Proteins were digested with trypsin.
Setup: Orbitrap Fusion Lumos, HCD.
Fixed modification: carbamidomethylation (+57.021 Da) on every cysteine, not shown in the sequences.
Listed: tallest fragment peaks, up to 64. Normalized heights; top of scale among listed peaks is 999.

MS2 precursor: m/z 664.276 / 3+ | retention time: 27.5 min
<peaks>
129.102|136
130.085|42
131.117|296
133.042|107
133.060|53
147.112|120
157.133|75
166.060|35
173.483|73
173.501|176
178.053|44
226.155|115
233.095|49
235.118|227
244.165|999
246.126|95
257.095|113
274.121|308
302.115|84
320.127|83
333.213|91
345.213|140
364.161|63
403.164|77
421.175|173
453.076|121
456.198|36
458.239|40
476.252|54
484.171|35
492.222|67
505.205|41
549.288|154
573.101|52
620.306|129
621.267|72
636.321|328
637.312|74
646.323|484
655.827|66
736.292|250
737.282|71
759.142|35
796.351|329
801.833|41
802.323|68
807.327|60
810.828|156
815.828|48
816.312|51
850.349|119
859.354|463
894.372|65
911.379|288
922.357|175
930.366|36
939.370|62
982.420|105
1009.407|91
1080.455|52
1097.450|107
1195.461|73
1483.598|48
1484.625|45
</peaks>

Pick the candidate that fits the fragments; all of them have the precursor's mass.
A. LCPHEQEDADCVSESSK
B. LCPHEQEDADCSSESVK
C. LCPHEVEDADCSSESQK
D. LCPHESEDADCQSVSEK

Answer: B, LCPHEQEDADCSSESVK. Compare the matched b and y ions: 17 for A, 19 for B, 7 for C and 7 for D.

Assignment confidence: 99%
Annotated peaks: 859.354 is y15^2+ | 796.351 is y7 | 636.321 is y6 | 274.121 is b2 | 911.379 is y8 | 736.292 is int(PHEQED) | 810.828 is y14^2+ | 549.288 is y5 | 129.102 is y1-18 | 147.112 is y1 | 850.349 is y15-18^2+ | 1097.450 is y10 | 133.042 is Imm-C(cam) | 982.420 is y9 | 246.126 is a2 | 1009.407 is b8 | 333.213 is y3 | 1195.461 is b10 | 621.267 is int(PHEQE) | 802.323 is y14-17^2+ | 492.222 is int(PHEQ) | 894.372 is b7 | 364.161 is int(PHE) | 939.370 is y16^2+ | 1080.455 is b9 | 1483.598 is y13 | 130.085 is y1-17 | 801.833 is y14-18^2+ | 505.205 is b8^2+ | 456.198 is y8^2+ | 930.366 is y16-18^2+